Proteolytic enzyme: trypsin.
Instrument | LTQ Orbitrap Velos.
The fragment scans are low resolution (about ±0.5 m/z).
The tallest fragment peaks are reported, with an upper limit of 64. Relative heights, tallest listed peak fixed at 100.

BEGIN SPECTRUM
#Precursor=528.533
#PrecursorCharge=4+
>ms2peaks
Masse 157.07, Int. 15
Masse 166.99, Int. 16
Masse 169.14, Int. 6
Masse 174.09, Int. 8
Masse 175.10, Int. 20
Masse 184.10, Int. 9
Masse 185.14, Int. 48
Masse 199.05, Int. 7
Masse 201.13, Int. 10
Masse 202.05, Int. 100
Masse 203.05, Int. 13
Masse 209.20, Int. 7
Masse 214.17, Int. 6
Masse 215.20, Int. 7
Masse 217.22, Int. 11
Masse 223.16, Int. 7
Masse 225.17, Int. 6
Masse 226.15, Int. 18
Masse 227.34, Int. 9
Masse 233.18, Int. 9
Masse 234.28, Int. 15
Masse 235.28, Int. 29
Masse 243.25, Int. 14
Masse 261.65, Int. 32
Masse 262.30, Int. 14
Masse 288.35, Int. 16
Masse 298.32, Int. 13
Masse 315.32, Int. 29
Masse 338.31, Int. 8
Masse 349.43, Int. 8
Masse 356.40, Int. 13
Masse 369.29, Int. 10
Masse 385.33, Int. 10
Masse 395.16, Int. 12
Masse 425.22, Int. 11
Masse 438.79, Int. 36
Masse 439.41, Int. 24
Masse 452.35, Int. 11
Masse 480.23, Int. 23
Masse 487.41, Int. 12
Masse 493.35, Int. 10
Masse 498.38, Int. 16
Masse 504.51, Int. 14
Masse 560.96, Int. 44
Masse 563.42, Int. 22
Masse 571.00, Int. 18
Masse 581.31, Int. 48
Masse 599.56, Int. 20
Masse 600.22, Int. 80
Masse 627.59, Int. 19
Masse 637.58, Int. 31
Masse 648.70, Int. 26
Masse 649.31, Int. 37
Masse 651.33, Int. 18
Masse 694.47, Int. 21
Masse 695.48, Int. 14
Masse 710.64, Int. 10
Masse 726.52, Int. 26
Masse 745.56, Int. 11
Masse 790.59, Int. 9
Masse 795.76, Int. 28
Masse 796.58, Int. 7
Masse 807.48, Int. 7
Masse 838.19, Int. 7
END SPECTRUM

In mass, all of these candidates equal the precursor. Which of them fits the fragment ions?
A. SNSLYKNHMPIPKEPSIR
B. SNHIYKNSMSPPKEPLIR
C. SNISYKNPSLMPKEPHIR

SNISYKNPSLMPKEPHIR, candidate C.

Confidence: 99%
Ions assigned:
157.07 → y(1)-H2O
174.09 → a(2)
175.10 → y(1)
184.10 → b(2)-H2O
202.05 → b(2)
261.65 → y(4)²⁺
425.22 → y(3)
438.79 → y(7)²⁺
504.51 → y(8)²⁺
560.96 → y(9)²⁺
637.58 → y(16)³⁺
651.33 → y(5)
807.48 → b(7)